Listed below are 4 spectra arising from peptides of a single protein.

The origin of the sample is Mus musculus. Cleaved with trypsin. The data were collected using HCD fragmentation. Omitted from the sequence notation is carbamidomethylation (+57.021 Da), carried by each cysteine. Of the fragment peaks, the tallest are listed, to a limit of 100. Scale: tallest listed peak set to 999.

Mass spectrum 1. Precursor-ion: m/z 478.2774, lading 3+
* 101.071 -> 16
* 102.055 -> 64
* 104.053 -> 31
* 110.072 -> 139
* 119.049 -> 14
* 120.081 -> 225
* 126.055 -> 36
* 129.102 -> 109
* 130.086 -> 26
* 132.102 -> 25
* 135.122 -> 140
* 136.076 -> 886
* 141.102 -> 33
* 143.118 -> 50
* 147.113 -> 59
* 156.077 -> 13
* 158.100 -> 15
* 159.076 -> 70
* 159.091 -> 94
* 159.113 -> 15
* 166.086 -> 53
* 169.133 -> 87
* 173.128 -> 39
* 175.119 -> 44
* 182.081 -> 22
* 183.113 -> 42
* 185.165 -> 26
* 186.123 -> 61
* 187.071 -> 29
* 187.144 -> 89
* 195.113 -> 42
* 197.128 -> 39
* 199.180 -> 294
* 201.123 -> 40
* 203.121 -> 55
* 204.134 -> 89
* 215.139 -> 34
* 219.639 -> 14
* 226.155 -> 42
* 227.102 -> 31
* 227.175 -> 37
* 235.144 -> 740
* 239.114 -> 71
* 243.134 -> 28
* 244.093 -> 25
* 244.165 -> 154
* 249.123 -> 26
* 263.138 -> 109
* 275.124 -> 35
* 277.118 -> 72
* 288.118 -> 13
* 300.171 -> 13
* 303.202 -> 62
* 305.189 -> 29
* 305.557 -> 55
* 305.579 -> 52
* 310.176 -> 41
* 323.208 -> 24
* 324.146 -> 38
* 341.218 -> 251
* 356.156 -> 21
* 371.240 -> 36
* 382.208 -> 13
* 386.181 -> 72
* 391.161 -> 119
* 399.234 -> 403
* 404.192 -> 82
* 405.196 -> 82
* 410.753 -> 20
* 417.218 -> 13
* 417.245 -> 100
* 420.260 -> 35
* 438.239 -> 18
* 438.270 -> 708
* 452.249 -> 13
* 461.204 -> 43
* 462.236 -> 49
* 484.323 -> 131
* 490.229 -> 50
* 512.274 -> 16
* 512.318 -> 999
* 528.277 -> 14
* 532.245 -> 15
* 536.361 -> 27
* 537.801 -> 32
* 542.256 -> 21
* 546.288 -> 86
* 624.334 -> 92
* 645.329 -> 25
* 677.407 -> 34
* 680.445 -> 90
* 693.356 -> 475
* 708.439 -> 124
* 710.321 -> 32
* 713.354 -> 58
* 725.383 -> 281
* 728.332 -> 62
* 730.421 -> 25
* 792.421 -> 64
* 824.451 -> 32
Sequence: RLEIPVTGEPPPK 0.99
Labelled peaks:
512.318 b(4)
438.270 y(4)
399.234 b(3)
725.383 y(7)
341.218 y(3)
244.165 y(2)
484.323 a(4)
708.439 b(6)
129.102 y(1)-H2O
624.334 y(6)
680.445 a(6)
102.055 Imm-E
147.113 y(1)
226.155 y(2)-H2O
371.240 a(3)
420.260 y(4)-H2O
537.801 b(10)-H2O^2+
824.451 y(8)
305.189 b(5)^2+
130.086 y(1)-NH3
323.208 y(3)-H2O
219.639 y(4)^2+
382.208 b(3)-NH3
452.249 y(9)-H2O^2+
288.118 internal TGE

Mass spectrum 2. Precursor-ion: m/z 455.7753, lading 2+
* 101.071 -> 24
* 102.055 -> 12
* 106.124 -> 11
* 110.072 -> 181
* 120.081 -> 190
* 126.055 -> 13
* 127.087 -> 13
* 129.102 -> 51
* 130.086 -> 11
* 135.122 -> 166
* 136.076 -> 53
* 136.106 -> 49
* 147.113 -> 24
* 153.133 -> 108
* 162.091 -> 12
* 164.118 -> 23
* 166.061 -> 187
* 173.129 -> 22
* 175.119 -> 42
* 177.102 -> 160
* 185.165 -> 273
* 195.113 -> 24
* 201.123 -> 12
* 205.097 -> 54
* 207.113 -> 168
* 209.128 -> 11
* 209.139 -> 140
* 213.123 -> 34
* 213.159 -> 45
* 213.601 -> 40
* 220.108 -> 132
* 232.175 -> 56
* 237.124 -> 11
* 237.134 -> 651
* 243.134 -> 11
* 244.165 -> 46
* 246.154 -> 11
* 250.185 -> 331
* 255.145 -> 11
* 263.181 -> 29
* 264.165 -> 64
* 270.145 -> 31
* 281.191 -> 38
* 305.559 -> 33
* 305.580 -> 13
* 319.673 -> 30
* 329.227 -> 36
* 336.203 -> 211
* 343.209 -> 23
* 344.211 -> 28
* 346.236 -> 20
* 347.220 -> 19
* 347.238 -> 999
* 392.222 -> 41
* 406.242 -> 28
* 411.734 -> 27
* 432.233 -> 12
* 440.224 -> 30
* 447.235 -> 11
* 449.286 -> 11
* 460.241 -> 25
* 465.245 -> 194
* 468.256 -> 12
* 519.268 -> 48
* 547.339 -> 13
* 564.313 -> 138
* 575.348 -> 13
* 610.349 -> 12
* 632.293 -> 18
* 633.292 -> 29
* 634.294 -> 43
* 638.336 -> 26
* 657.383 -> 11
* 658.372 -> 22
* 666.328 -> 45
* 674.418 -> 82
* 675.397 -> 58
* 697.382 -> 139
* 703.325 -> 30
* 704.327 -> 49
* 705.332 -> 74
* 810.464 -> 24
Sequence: VHVIDPPK[Label:13C(6)] 0.99
Labelled peaks:
347.238 y(3)
237.134 b(2)
250.185 y(2)
185.165 internal VI-CO
336.203 b(3)
465.245 internal HVID
110.072 Imm-H
135.122 y(1)-H2O
209.139 a(2)
564.313 b(5)
153.133 y(1)
674.418 y(6)
232.175 y(2)-H2O
136.106 y(1)-NH3
213.159 internal VI
329.227 y(3)-H2O
406.242 y(7)^2+
195.113 internal PP
575.348 y(5)
449.286 b(4)

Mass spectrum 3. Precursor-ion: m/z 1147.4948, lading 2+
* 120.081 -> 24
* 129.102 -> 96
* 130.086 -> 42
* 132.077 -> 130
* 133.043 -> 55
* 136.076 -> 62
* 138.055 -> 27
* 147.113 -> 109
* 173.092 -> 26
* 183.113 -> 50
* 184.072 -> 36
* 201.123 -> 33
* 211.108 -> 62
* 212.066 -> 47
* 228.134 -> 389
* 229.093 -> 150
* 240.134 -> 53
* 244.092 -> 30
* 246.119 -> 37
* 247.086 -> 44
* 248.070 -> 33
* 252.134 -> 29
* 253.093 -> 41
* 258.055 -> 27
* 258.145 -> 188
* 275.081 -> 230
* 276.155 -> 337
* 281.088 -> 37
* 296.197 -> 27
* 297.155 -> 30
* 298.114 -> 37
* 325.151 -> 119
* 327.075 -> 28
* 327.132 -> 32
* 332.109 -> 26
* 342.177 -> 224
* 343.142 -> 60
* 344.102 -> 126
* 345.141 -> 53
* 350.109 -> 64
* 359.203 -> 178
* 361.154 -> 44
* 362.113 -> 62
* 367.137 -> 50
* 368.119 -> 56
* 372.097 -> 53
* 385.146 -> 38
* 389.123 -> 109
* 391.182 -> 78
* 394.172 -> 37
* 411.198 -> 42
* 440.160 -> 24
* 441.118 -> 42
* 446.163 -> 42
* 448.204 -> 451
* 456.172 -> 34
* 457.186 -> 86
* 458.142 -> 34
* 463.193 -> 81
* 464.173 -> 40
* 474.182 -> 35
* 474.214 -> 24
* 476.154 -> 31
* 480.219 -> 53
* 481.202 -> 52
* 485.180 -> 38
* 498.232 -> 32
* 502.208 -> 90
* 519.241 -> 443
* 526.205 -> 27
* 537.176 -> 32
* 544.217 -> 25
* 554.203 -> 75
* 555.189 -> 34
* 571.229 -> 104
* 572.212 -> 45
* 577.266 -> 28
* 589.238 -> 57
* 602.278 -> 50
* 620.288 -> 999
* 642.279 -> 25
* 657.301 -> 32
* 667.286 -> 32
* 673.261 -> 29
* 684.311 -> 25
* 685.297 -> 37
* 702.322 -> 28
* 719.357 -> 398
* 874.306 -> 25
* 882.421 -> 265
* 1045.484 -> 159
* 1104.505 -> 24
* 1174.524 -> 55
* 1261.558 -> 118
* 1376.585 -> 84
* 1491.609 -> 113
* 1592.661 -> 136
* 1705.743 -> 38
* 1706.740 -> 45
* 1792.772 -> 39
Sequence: INNCSLTDDSEYYVTAGDEK 0.99
Labelled peaks:
620.288 y(6)
448.204 y(4)
519.241 y(5)
719.357 y(7)
228.134 b(2)
276.155 y(2)
882.421 y(8)
275.081 internal NC
342.177 b(3)
258.145 y(2)-H2O
1045.484 y(9)
229.093 internal NN
1592.661 y(14)
344.102 internal NCS-H2O
325.151 b(3)-NH3
1261.558 y(11)
1491.609 y(13)
389.123 internal NNC
147.113 y(1)
571.229 b(5)-H2O
129.102 y(1)-H2O
502.208 b(4)
1376.585 y(12)
391.182 y(3)
362.113 internal NCS
211.108 b(2)-NH3
136.076 Imm-Y
343.142 internal CSL-H2O
589.238 b(5)
133.043 Imm-C(cam)
1174.524 y(10)
345.141 internal TAGD
602.278 y(6)-H2O
183.113 internal SL-H2O
1706.740 y(15) isotope
572.212 b(5)-NH3
247.086 internal NC-CO
361.154 internal CSL
130.086 y(1)-NH3
1792.772 y(16)
485.180 b(4)-NH3
1705.743 y(15)
685.297 b(6)-NH3
248.070 internal CS
201.123 internal SL
327.132 internal YY
476.154 internal NNCS
244.092 internal AGD
702.322 b(6)
332.109 internal TDD
173.092 internal TA
684.311 b(6)-H2O
474.214 a(4)

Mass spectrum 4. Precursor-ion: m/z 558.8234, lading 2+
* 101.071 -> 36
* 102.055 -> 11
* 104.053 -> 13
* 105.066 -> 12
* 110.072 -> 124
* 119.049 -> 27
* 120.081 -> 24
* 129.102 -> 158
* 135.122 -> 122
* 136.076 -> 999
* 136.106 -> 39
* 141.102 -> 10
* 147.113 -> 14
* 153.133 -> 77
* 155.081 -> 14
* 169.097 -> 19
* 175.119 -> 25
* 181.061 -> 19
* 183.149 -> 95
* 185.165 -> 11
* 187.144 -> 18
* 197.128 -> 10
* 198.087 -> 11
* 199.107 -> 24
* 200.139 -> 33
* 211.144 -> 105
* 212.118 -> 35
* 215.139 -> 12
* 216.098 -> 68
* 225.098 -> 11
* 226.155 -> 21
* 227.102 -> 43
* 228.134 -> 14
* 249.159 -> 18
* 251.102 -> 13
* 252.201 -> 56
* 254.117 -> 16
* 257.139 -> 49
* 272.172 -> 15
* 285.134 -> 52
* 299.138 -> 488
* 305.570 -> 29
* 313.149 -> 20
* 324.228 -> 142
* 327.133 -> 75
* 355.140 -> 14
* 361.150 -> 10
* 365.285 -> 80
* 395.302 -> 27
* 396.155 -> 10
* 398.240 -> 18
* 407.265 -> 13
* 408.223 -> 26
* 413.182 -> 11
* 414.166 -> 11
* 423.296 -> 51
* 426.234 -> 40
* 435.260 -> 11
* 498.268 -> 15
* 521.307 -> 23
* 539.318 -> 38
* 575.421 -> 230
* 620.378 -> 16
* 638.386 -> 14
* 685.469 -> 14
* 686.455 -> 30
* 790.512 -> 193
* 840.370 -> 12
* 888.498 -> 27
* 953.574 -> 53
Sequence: YYSQPILVK[Label:13C(6)] 0.99
Labelled peaks:
136.076 Imm-Y
299.138 a(2)
575.421 y(5)
790.512 y(7)
324.228 internal PIL
135.122 y(1)-H2O
211.144 internal PI
183.149 internal PI-CO
365.285 y(3)
153.133 y(1)
327.133 b(2)
216.098 internal SQ
252.201 y(2)
953.574 y(8)
423.296 internal PILV
426.234 internal SQPI
136.106 y(1)-NH3
101.071 Imm-Q
686.455 y(6)-NH3
313.149 internal SQP
251.102 internal YS
198.087 internal SQ-H2O
414.166 b(3)
396.155 b(3)-H2O

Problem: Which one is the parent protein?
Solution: Myosin-binding protein C, slow-type (Mybpc1, A0A571BEN1).

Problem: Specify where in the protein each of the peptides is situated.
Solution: INNCSLTDDSEYYVTAGDEK (298-317), VHVIDPPK (503-510), RLEIPVTGEPPPK (531-543), YYSQPILVK (792-800).

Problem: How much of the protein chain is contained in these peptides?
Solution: 4% of the protein: 50 of 1139 residues.